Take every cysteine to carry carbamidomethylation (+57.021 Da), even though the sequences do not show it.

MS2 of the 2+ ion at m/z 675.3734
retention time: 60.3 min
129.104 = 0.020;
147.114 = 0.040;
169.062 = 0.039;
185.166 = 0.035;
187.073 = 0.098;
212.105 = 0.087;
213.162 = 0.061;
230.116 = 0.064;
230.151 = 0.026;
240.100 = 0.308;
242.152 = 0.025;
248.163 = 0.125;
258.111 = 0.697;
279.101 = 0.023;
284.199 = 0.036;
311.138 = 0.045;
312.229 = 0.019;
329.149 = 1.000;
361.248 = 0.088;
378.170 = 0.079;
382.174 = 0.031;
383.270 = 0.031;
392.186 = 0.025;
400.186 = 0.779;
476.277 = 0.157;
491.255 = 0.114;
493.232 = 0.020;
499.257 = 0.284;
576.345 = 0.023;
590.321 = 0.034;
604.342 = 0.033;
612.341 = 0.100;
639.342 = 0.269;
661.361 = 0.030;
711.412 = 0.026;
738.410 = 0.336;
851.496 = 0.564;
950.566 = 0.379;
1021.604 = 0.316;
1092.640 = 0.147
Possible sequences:
  [Acetyl]-GSAAAVIVYDITK	0.99
Modifications: acetylation on the N-terminus; Chemical formula: C61H100N14O20; Mass error: +6.2 ppm; Explained intensity: 97%; Cleavages seen: 11 of 12; Source protein: Ras-related protein Rab-31 (RAB31, Q13636); Measured neutral mass: 1348.732 Da; Order not shown by the fragments: G1-S2
Ion assignments: 129.104 (y_1-H2O); 147.114 (y_1); 169.062 (b_2-H2O); 185.166 (internal VI-CO); 187.073 (b_2); 213.162 (internal VI); 230.116 (a_3); 230.151 (y_2-H2O); 240.100 (b_3-H2O); 242.152 (internal AAV); 248.163 (y_2); 258.111 (b_3); 279.101 (internal YD); 284.199 (internal AVI); 311.138 (b_4-H2O); 312.229 (internal VIV); 329.149 (b_4); 361.248 (y_3); 378.170 (internal VYD); 382.174 (b_5-H2O); 383.270 (internal AVIV); 392.186 (internal YDI); 400.186 (b_5); 476.277 (y_4); 491.255 (internal IVYD); 493.232 (internal YDIT); 499.257 (b_6); 612.341 (b_7); 639.342 (y_5); 711.412 (b_8); 738.410 (y_6); 851.496 (y_7); 950.566 (y_8); 1021.604 (y_9); 1092.640 (y_10)

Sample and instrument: Source organism: Homo sapiens. Digestion of the proteins employed trypsin. Precursors were fragmented using HCD.